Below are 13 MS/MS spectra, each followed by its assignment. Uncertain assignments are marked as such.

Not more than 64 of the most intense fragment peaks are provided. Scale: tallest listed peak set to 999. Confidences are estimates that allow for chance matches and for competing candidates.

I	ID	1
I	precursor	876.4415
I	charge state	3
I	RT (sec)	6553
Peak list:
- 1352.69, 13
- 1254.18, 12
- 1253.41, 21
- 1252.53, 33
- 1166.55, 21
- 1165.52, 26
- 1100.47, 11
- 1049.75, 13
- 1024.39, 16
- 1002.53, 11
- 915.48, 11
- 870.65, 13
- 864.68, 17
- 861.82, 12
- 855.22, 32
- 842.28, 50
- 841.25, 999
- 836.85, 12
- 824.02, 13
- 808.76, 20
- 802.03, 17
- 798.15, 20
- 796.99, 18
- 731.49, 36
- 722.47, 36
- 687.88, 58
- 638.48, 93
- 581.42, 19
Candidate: [TMT6plex]-IAYC[Carbamidomethyl]TADHNVSPNIFAWVYR at M+1 (probable, 90%)
Backbone bonds with an ion: 4 of 19
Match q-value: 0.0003
Stretches of unproven order: I1-N9, P12-I14, F15-R20
Assignments: 841.25 is y6; 638.48 is b9++; 687.88 is b10++; 842.28 is y6 iso1; 731.49 is b11++; 722.47 is b11-H2O++; 1252.53 is y10; 1165.52 is y9; 1253.41 is y10 iso1; 1166.55 is y9 iso1

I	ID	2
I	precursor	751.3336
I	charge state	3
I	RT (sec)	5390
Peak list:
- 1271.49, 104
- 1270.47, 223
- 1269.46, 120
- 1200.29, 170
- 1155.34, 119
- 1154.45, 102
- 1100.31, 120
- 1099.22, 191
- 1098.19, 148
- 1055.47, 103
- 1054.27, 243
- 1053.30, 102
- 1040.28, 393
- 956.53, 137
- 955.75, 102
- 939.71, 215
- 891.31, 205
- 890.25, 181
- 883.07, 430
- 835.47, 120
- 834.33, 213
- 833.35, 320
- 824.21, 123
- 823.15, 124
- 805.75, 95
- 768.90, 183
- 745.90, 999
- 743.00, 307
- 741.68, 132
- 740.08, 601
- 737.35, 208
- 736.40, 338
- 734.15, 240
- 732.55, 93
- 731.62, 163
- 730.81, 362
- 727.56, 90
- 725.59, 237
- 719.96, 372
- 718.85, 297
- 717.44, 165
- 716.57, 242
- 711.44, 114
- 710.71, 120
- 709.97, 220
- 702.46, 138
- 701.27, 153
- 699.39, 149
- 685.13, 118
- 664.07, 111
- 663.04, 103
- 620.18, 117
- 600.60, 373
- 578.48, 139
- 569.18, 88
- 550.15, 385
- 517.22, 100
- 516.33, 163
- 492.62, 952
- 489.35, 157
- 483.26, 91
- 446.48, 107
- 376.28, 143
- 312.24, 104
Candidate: [TMT6plex]-FENVN[Deamidated]GYTNC[Carbamidomethyl]C[Carbamidomethyl]FGFHR (favoured, 80%) / [TMT6plex]-FEN[Deamidated]VNGYTNC[Carbamidomethyl]C[Carbamidomethyl]FGFHR (outside chance, 10%) / [TMT6plex]-FENVNGYTN[Deamidated]C[Carbamidomethyl]C[Carbamidomethyl]FGFHR (outside chance, 5%)
Same sequence; the site is what is uncertain.
Assignments, assuming the first: 1054.27 is b7; 709.97 is y11++; 891.31 is b6; 516.33 is y4; 578.48 is b8++; 823.15 is y6; 1269.46 is b9; 1155.34 is b8; 620.18 is b3; 312.24 is y2; 569.18 is b8-H2O++

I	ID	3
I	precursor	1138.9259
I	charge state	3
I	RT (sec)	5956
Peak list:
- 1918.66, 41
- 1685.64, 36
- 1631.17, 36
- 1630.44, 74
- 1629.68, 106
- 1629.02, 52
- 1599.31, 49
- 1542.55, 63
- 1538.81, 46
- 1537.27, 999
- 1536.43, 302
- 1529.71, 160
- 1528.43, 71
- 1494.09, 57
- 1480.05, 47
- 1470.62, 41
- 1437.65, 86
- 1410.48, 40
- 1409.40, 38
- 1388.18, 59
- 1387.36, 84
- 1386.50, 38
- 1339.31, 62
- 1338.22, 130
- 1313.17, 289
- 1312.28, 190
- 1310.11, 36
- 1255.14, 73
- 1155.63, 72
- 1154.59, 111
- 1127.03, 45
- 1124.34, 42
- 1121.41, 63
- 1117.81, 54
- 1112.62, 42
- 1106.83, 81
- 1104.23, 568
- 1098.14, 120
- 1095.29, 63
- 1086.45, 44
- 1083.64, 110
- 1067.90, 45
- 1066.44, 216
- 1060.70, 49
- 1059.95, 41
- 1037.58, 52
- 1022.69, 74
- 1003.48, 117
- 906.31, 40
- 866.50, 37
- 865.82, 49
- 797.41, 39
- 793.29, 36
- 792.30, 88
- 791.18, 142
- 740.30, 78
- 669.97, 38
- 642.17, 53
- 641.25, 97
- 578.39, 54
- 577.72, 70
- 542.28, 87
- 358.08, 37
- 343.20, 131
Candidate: [TMT6plex]-QALVVGK[TMT6plex]PSPYMFQ[Deamidated]C[Carbamidomethyl]ITEDFSVDPAR (uncertain, 55%) / [TMT6plex]-QALVVGK[TMT6plex]PSPYMFQC[Carbamidomethyl]ITEDFSVDPAR at M+1 (outside chance, 35%)
Either deamidation, or the instrument picked a heavier isotope.
Assignments, assuming the first: 1537.27 is b23++; 1313.17 is b19++; 1529.71 is y25++; 791.18 is y7; 343.20 is y3; 1338.22 is y21++; 1003.48 is b14++; 1154.59 is b7; 1083.64 is b15++; 641.25 is b4; 792.30 is y7 iso1; 542.28 is b3; 1437.65 is y23++; 1387.36 is y22++; 740.30 is b5; 1255.14 is b18++; 1155.63 is b7 iso1; 577.72 is b7++; 642.17 is b4 iso1; 1410.48 is y12 iso1; 906.31 is y8; 797.41 is b6; 669.97 is b9++; 1409.40 is y12; 358.08 is b1; 1685.64 is y14

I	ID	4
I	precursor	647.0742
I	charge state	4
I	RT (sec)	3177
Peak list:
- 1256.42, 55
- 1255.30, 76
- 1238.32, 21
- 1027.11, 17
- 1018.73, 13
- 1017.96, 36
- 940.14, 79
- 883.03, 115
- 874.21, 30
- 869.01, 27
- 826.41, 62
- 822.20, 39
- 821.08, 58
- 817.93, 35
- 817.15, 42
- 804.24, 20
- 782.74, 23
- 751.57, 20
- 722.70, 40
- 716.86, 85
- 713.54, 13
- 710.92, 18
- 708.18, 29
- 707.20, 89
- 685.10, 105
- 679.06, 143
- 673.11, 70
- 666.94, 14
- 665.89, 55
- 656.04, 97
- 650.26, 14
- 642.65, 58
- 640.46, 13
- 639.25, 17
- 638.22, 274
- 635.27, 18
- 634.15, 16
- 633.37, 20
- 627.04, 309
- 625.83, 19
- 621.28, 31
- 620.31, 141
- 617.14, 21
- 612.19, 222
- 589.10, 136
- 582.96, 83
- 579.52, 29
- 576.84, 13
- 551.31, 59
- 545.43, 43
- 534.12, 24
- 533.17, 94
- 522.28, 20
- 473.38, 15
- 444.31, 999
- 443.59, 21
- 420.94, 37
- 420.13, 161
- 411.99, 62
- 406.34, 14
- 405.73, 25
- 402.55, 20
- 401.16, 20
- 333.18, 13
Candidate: [TMT6plex]-RGVSGDREEN[Deamidated]SFSLNSSISSAR (probable, 85%)
Precursor mass error: -0.1 ppm
Backbone bonds with an ion: 8 of 21
Stretches of unproven order: R1-N10, S11-F12, S19-R22
Assignments: 444.31 is b10+++; 627.04 is b15+++; 612.19 is b4-NH3; 420.13 is y4; 679.06 is b17-H2O+++; 620.31 is y6; 589.10 is b14+++; 883.03 is b14++; 685.10 is b17+++; 656.04 is b16+++; 533.17 is y5; 707.20 is y7; 1255.30 is y12; 826.41 is b13++; 642.65 is p-H2O++++; 1256.42 is y12 iso1; 665.89 is b10++; 420.94 is y4 iso1; 621.28 is y6 iso1; 708.18 is y7 iso1; 534.12 is y5 iso1; 782.74 is b12++

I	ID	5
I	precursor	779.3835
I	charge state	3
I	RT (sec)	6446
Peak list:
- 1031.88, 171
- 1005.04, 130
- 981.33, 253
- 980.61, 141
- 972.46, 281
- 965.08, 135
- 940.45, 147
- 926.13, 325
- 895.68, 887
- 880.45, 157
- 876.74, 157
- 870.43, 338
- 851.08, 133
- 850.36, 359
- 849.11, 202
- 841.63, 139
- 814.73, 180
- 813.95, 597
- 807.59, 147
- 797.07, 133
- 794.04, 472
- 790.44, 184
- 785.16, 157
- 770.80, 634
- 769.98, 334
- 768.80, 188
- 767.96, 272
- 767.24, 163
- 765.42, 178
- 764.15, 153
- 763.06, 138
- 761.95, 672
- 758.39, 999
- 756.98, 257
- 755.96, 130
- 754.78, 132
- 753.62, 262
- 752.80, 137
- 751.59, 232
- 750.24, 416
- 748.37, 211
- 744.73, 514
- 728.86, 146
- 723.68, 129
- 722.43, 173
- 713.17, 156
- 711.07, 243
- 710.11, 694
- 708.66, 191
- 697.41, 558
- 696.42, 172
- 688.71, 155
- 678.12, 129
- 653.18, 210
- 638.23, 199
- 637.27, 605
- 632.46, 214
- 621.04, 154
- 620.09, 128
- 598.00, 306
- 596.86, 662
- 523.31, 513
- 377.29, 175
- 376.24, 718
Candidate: [TMT6plex]-TC[Trioxidation]DISFSDPDDLLNFK[TMT6plex] (probable, 85%)
Precursor mass error: -0.4 ppm
Backbone bonds with an ion: 8 of 15
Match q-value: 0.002
Stretches of unproven order: T1-D3, F6-S7, D8-L12
Assignments: 376.24 is y1; 710.11 is b4; 770.80 is y11++; 637.27 is y3; 813.95 is y12++; 523.31 is y2; 794.04 is b12++; 750.24 is y4; 850.36 is b13++; 870.43 is y13++; 711.07 is b4 iso1; 653.18 is y9++; 638.23 is y3 iso1; 377.29 is y1 iso1; 797.07 is b5

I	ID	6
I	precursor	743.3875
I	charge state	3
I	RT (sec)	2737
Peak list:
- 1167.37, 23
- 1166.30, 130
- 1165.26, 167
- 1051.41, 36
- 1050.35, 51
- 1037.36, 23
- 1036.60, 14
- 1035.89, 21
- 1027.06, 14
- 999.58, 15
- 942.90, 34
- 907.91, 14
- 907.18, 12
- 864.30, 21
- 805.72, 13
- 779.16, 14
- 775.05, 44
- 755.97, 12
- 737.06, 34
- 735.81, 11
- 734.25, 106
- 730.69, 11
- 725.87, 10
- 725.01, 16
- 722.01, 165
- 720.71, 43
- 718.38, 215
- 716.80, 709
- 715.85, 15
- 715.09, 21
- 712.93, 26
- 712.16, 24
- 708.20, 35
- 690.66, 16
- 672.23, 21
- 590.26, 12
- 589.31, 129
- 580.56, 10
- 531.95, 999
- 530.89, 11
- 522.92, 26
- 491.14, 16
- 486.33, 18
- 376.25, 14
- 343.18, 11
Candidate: [TMT6plex]-IASSEFADDPC[Carbamidomethyl]SSVK[TMT6plex]R at M+1 (secure, 99%)
Backbone bonds with an ion: 5 of 15
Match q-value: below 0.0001
Stretches of unproven order: A2-F6, A7-D8, P10-S12, S13-R16
Assignments: 531.95 is y2 or y7++; 718.38 is y4; 1165.26 is b9; 1166.30 is b9 iso1; 589.31 is y8++; 1050.35 is b8; 1051.41 is b8 iso1; 737.06 is p-H2O+++; 942.90 is y15++; 864.30 is b6

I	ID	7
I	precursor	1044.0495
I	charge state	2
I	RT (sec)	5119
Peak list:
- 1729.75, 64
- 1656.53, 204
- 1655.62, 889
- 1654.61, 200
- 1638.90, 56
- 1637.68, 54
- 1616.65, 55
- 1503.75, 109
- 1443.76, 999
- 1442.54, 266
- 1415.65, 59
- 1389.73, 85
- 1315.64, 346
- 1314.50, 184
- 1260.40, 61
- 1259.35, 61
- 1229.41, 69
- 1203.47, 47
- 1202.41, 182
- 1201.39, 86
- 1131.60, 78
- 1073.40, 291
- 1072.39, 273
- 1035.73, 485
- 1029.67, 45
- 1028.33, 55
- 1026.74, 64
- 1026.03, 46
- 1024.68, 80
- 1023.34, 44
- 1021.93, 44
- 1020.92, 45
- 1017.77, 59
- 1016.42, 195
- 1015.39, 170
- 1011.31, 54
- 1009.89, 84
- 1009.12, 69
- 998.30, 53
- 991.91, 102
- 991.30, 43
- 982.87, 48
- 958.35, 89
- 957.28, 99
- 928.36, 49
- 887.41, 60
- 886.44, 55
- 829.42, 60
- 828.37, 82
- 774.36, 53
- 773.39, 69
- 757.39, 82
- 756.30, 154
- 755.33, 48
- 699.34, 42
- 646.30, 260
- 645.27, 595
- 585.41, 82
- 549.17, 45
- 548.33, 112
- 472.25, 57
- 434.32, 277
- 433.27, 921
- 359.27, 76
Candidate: [TMT6plex]-EILNEEDEIQPN[Deamidated]GK[TMT6plex] (secure, 99%)
Precursor mass error: +0.4 ppm
Backbone bonds with an ion: 11 of 13
Stretches of unproven order: E1-I2, G13-K14
Assignments: 433.27 is y2; 645.27 is y4; 1035.73 is p-NH3++; 434.32 is y2 iso1; 1072.39 is b7; 1442.54 is b10; 646.30 is y4 iso1; 1654.61 is b12; 1314.50 is b9; 1015.39 is y7; 756.30 is y5-NH3; 548.33 is y3; 957.28 is b6; 1201.39 is b8; 585.41 is b3; 757.39 is y5-NH3 iso1; 828.37 is b5; 773.39 is y5; 1259.35 is y9; 1260.40 is y9 iso1; 472.25 is b2; 886.44 is y6; 1637.68 is b12-NH3; 998.30 is y7-NH3; 755.33 is y5-H2O; 549.17 is y3 iso1; 699.34 is b4

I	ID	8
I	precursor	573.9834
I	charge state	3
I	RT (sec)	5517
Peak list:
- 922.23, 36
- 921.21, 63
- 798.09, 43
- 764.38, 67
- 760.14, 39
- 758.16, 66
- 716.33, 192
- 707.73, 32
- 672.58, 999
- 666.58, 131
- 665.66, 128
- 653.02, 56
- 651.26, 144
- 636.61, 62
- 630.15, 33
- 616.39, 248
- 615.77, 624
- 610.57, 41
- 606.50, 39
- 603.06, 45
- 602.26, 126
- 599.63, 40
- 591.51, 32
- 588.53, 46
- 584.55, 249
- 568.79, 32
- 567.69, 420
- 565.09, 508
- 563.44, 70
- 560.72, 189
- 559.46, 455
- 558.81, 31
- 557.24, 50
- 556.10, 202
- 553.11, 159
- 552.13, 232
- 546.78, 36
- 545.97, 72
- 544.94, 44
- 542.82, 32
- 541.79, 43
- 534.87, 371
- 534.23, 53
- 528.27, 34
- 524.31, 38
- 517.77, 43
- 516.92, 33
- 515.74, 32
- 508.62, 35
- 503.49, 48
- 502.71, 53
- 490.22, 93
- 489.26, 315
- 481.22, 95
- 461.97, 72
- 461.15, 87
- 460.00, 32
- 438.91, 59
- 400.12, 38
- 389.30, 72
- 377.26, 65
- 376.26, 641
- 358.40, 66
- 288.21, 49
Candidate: [TMT6plex]-QSALEYFVYTIR at M+1 (secure, 99%)
Backbone bonds with an ion: 7 of 11
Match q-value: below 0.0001
Stretches of unproven order: Q1-A3, L4-E5, I11-R12
Assignments: 567.69 is p-H2O+++; 534.87 is b7++; 584.55 is b8++; 552.13 is y4; 716.33 is b10++; 651.26 is y5; 665.66 is b9++; 602.26 is y9++; 481.22 is y7++; 461.15 is b6++; 389.30 is y3; 534.23 is y4-H2O; 288.21 is y2

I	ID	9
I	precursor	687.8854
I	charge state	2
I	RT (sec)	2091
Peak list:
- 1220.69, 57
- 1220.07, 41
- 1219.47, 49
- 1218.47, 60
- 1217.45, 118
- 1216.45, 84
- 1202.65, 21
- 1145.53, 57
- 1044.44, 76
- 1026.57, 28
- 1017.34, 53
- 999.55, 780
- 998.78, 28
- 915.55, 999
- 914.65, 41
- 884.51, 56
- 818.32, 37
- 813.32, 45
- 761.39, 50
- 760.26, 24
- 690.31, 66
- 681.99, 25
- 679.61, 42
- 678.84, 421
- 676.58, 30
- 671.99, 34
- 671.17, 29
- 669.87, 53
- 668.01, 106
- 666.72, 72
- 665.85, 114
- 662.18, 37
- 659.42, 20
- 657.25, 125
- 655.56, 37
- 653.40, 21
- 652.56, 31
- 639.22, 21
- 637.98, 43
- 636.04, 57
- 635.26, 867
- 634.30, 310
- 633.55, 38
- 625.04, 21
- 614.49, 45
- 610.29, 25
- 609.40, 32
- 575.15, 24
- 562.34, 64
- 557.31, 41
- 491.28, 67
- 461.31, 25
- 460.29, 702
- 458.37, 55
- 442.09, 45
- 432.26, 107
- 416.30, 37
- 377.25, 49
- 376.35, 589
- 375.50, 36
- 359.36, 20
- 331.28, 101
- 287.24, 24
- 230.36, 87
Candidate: [TMT6plex]-TEPGAGAADK[TMT6plex] (secure, 99%)
Precursor mass error: +0.4 ppm
Backbone bonds with an ion: 8 of 9
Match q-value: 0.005
Cleavage: one end was not made by the enzyme
Stretches of unproven order: A5-G6
Assignments: 915.55 is y8; 999.55 is b9; 460.29 is b2; 376.35 is y1; 678.84 is p-H2O++; 432.26 is a2; 331.28 is b1; 491.28 is y2; 562.34 is y3; 884.51 is b8; 458.37 is y8++; 761.39 is y6; 377.25 is y1 iso1; 614.49 is b4; 813.32 is b7; 557.31 is b3; 633.55 is y4; 1026.57 is y9-H2O; 461.31 is b2 iso1; 359.36 is y1-NH3

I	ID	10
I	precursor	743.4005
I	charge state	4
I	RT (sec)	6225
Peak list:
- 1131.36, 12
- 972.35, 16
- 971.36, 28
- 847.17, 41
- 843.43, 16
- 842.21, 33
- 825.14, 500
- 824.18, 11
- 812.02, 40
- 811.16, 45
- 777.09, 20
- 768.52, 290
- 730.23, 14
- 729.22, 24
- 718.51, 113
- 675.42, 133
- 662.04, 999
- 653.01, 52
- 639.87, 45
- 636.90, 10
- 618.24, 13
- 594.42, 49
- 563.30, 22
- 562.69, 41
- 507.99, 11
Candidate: [TMT6plex]-GDTLLLEC[Carbamidomethyl]FAEGLPTPHIQWSK[TMT6plex] (probable, 90%)
Precursor mass error: +0.1 ppm
Backbone bonds with an ion: 8 of 21
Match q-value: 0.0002
Stretches of unproven order: G1-L5, F9-A10, E11-G12, P14-T15, P16-K22
Assignments: 662.04 is y9++; 825.14 is b13++; 768.52 is b12++; 675.42 is b10++; 718.51 is y10++; 811.16 is y12++; 562.69 is y7++; 842.21 is b6; 971.36 is b7; 729.22 is b5; 972.35 is b7 iso1; 730.23 is b5 iso1; 1131.36 is b8

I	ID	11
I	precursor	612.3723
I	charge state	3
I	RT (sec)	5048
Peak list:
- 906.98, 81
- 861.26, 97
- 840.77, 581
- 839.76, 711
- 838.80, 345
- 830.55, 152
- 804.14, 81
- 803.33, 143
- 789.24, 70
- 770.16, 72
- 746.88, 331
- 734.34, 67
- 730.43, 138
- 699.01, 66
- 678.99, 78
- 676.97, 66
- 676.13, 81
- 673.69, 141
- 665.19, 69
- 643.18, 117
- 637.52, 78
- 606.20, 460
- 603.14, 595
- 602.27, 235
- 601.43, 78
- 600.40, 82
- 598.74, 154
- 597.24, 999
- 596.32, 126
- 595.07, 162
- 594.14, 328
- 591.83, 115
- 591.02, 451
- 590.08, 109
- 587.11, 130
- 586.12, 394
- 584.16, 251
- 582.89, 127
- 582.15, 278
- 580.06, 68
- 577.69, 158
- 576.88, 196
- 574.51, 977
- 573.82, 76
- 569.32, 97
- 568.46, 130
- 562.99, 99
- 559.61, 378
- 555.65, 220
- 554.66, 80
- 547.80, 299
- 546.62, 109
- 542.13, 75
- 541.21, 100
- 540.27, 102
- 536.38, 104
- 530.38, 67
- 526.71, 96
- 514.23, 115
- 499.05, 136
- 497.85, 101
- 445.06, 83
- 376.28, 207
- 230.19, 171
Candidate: unidentified

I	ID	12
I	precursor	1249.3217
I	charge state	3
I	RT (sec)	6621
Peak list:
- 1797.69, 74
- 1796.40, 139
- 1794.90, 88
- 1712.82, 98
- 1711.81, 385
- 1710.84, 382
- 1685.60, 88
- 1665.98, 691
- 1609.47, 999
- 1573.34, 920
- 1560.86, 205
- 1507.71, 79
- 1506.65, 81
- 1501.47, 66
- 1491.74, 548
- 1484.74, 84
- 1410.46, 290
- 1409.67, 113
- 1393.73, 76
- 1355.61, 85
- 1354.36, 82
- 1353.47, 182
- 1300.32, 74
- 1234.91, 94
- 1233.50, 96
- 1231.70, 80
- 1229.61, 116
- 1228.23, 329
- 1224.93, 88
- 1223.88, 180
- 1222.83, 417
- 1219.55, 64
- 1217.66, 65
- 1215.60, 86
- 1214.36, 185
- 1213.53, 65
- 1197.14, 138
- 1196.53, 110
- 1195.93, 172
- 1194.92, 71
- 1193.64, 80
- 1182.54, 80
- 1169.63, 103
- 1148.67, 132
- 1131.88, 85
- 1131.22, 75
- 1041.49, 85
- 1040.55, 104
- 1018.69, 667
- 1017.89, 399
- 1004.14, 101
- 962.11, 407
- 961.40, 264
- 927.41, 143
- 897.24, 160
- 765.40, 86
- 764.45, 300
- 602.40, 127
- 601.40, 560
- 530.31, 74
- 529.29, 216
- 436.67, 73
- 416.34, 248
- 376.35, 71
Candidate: [TMT6plex]-ADLPPPEEEK[TMT6plex]VEEIPEEWELYYPQK[TMT6plex] at M+1 (secure, 99%)
Backbone bonds with an ion: 13 of 24
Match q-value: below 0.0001
Stretches of unproven order: A1-D2, P4-E12, P15-E16, P23-Q24
Assignments: 601.40 is y3; 1491.74 is b21++; 1017.89 is b14++; 1711.81 is y11 iso1; 1710.84 is y11; 764.45 is y4; 961.40 is b13++; 416.34 is b2; 529.29 is b3; 1353.47 is b19++; 1195.93 is b17++; 897.24 is b12++; 927.41 is y5; 602.40 is y3 iso1; 1409.67 is b20++; 1040.55 is y6; 1169.63 is y7; 1685.60 is b24++; 765.40 is y4 iso1; 1355.61 is y8; 1484.74 is y9; 1131.22 is b16++; 530.31 is b3 iso1; 376.35 is y1

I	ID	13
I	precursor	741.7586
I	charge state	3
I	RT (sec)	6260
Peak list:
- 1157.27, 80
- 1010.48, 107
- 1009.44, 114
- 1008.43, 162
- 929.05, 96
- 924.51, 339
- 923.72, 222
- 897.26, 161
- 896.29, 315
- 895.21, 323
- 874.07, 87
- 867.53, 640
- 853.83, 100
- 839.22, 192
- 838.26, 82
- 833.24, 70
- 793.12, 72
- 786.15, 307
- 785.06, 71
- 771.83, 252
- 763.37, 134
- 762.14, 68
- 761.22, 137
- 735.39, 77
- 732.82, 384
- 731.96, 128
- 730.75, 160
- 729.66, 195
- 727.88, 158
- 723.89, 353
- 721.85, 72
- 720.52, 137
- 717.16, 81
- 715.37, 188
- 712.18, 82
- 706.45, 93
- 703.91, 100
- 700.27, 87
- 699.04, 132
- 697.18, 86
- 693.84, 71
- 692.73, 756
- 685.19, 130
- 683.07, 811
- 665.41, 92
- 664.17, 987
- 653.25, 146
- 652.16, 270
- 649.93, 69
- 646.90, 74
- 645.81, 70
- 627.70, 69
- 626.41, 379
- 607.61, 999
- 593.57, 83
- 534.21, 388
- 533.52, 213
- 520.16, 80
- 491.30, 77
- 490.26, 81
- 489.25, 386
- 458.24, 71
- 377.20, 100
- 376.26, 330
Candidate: [TMT6plex]-LDGFVPAHFIGWYLK[TMT6plex] at M+2 (secure, 99%)
Backbone bonds with an ion: 11 of 14
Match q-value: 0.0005
Stretches of unproven order: L1-D2, F4-V5, P6-A7
Assignments: 607.61 is b9++; 664.17 is b10++; 692.73 is b11++; 534.21 is b8++; 489.25 is y2; 376.26 is y1; 895.21 is y5; 652.16 is y3; 923.72 is b14++; 1008.43 is y6; 653.25 is y3 iso1; 761.22 is b5; 1009.44 is y6 iso1; 377.20 is y1 iso1; 853.83 is y12++; 838.26 is y4; 490.26 is y2 iso1; 646.90 is y8++; 721.85 is y10-H2O++; 458.24 is b2; 762.14 is b5 iso1

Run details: Organism of origin: Mus musculus. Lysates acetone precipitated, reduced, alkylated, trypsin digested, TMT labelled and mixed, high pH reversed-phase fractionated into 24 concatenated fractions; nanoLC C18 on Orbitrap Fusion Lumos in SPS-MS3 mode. Proteins were proteolysed with trypsin. Fragmentation: CID. Low-resolution MS/MS; allow 0.5 m/z on fragment masses.